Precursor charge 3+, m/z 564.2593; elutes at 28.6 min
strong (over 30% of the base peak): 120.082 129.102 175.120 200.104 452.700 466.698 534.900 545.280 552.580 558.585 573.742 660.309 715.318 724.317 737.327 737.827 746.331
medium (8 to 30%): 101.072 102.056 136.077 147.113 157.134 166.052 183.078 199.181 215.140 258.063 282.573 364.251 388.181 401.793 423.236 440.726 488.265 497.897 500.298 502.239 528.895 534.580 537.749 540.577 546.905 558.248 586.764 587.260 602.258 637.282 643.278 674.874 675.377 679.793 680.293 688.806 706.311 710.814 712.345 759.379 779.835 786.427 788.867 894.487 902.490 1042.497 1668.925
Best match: AQAFTVFEVDGNQAR plus a calcium ion in place of two protons (+37.947 Da), site not determined
Chance of being right: 0.90
From protein: Dinitrogenase iron-molybdenum cofactor (DEACI_1028, A0A8S0Y279)
Species: Acididesulfobacillus acetoxydans
Measured neutral mass: 1689.756 Da
What each peak is: 101.072 -> imm. Q, 120.082 -> imm. F, 175.120 -> y1, 183.078 -> b2-17, 200.104 -> b2, 488.265 -> y4, 502.239 -> b5-17, 540.577 -> y14^3, 545.280 -> y5, 558.248 -> precursor-18^3, 558.585 -> precursor-17^3, 586.764 -> y10^2, 637.282 -> y11^2, 643.278 -> y6-17, 660.309 -> y6, 710.814 -> y12^2, 737.327 -> y13-18^2, 737.827 -> y13-17^2, 746.331 -> y13^2, 759.379 -> y7

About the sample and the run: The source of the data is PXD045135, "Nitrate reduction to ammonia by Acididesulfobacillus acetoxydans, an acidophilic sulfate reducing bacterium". The analysed material came from Acididesulfobacillus acetoxydans. Digested with trypsin. For these measurements the instrument was Orbitrap Exploris 480 and fragmentation was done by HCD.